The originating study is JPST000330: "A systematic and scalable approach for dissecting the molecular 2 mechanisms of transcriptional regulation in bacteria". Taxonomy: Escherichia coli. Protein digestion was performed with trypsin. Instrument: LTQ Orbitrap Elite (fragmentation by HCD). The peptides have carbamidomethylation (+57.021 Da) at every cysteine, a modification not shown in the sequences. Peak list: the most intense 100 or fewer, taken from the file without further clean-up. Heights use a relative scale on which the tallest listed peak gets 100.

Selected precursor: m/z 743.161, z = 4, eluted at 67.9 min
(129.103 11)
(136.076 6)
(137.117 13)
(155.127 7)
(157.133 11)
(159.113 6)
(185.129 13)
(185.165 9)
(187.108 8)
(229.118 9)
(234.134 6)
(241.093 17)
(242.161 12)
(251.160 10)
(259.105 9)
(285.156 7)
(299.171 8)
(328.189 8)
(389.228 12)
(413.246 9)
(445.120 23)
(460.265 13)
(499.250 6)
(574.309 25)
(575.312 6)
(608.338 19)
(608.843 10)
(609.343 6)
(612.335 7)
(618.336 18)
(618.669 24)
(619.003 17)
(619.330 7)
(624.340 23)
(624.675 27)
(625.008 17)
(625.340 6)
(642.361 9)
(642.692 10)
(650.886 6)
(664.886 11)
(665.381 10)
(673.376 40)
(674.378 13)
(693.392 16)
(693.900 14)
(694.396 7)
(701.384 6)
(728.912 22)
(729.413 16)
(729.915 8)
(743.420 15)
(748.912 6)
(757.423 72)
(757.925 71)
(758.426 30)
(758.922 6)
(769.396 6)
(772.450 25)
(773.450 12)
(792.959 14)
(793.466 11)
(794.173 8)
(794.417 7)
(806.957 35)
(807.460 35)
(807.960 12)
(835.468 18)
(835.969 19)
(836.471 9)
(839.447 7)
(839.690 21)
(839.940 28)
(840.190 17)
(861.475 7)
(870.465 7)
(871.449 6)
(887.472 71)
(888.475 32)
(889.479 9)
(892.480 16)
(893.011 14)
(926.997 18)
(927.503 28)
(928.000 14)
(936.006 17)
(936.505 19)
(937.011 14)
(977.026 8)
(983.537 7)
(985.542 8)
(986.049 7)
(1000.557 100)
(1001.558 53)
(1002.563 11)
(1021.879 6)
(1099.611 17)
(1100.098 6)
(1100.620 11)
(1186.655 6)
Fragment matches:
imm Y 136.076
y1-18 137.117
y1 155.127
a2 157.133
internal SV-28 159.113
b2 185.129
internal SV 187.108
internal LD 229.118
internal GNS-18 241.093
y2 242.161
internal NK[Label:13C(6)15N(2)] 251.160
internal GNS 259.105
internal NLG 285.156
b3 299.171
y6-18^2 328.189
y3 389.228
b8^2 413.246
y4 460.265
y5 574.309
y5 isotope 575.312
b11^2 608.338
b11^2 isotope 608.843
b11^2 2nd isotope 609.343
b19^3 624.340
b19^3 isotope 624.675
b19^3 2nd isotope 625.008
b19^3 3rd isotope 625.340
b12^2 664.886
y6 673.376
y6 isotope 674.378
b13^2 693.392
b13^2 isotope 693.900
b13^2 2nd isotope 694.396
b14^2 728.912
b14^2 isotope 729.413
b14^2 2nd isotope 729.915
b15-17^2 748.912
b15^2 757.423
b15^2 isotope 757.925
b15^2 2nd isotope 758.426
b15^2 3rd isotope 758.922
y7 772.450
y7 isotope 773.450
b16^2 806.957
b16^2 isotope 807.460
b16^2 2nd isotope 807.960
b17^2 835.468
b17^2 isotope 835.969
b17^2 2nd isotope 836.471
y8 887.472
y8 isotope 888.475
y8 2nd isotope 889.479
b18^2 892.480
b19-18^2 926.997
b19-17^2 927.503
b19-17^2 isotope 928.000
b19^2 936.006
b19^2 isotope 936.505
b19^2 2nd isotope 937.011
b20-17^2 977.026
y9-17 983.537
b20^2 985.542
b20^2 isotope 986.049
y9 1000.557
y9 isotope 1001.558
y9 2nd isotope 1002.563
y11 1186.655
First choice: LANK[Label:13C(6)15N(2)]PGVHIYNLGAGVGNSVLDVVNAFSK[Label:13C(6)15N(2)] [near certain, 99%]
PTMs: a heavy SILAC label on K4 and a heavy SILAC label on K29
Chemical formula: C121[13C]12H213N33[15N]4O39
Matched intensity: 77%
Cleavages seen: 21 of 28
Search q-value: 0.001
Protein's organism: Escherichia coli
Observed mass: 2968.615 Da
Order taken from the database: L1-A2, K4-H8, I9-N11